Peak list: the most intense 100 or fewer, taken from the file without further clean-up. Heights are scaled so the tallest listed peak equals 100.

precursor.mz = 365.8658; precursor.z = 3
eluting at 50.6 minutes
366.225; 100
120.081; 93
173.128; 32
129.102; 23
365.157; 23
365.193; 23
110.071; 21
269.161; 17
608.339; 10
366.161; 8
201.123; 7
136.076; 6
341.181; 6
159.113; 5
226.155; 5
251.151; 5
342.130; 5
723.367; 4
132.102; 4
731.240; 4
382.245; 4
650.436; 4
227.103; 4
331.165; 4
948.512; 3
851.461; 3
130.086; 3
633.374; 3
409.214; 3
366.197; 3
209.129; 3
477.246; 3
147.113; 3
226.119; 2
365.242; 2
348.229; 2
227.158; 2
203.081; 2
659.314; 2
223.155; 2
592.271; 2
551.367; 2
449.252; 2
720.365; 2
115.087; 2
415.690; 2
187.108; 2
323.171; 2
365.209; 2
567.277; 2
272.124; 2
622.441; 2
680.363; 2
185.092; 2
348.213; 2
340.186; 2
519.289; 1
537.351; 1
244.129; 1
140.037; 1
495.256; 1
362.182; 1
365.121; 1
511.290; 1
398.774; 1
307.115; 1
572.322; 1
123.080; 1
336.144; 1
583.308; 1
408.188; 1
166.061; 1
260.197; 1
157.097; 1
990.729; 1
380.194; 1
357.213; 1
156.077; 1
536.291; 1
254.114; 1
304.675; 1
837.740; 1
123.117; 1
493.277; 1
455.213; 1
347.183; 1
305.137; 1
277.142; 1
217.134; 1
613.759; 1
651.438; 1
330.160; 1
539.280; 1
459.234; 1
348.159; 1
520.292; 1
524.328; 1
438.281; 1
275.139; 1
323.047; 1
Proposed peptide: FPKDPEIHL [0.99]
Modified residues: none
Monoisotopic mass: 1094.5760 Da
Bonds covered: 8 of 8
Species: Homo sapiens
Neutral mass: 1094.576 Da
Stretches of unproven order: none
Matched peaks:
- 110.071: immonium H
- 120.081: immonium F
- 132.102: y1
- 217.134: a2
- 226.155: internal-PK
- 227.103: internal-PE
- 244.129: internal-KD
- 251.151: y2-18
- 269.161: y2
- 304.675: y5(2+)
- 340.186: internal-PEI
- 341.181: internal-PKD
- 342.130: internal-DPE
- 362.182: internal-EIH-18
- 380.194: internal-EIH
- 382.245: y3
- 455.213: internal-DPEI
- 477.246: internal-PEIH
- 493.277: y4-18
- 511.290: y4
- 567.277: internal-PKDPE
- 608.339: y5
- 680.363: internal-PKDPEI
- 723.367: y6
- 851.461: y7
- 948.512: y8

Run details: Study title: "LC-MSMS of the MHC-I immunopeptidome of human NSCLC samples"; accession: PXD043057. The specimen is from Homo sapiens. Sample details: material: lung tumor tissue; clinical group: non-small cell lung carcinoma; extract: MHC class I immunoprecipitation (W6/32), eluted peptides. Which protease was used? None; the peptides were measured undigested. Spectrometer: orbitrap.